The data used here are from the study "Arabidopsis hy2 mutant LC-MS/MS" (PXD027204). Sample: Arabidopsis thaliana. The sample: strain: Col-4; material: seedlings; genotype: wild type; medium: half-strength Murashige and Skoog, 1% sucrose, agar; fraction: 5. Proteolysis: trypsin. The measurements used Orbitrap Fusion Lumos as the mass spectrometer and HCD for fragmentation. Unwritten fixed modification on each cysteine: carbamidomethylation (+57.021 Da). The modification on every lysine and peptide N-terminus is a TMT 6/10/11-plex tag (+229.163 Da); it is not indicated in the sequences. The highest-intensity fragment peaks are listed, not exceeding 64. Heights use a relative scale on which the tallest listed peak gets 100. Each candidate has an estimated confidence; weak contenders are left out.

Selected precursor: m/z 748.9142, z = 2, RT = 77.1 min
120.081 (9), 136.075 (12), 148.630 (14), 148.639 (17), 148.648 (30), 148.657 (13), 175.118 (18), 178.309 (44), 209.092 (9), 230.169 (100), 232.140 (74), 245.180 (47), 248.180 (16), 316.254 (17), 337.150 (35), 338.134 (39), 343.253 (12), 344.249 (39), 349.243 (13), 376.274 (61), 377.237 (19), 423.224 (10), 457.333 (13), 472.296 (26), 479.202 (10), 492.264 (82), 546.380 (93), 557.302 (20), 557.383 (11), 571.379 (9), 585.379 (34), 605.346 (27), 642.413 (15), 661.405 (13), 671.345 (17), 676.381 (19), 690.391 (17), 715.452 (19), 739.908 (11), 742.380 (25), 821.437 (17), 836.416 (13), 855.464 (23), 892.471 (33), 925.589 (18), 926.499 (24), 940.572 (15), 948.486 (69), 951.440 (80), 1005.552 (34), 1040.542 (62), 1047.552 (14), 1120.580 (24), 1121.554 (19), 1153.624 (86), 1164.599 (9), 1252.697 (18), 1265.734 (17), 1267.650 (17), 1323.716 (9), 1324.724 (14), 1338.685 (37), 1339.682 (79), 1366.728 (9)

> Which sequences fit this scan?
FDIACDGLK - 99%

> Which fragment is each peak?
376.27 [y1]; 546.38 [y3]; 661.41 [y4]; 821.44 [y5]; 892.47 [y6]; 1005.55 [y7]; 1120.58 [y8]; 377.24 [b1]; 492.26 [b2]; 605.35 [b3]; 676.38 [b4]; 836.42 [b5]; 951.44 [b6]; 1121.55 [b8]; 349.24 [a1]; 739.91 [precursor-18(2+)]; 120.08 [F immonium]; 230.17 [intact tag]

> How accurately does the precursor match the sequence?
Expected m/z 748.9128; deviation +1.9 ppm.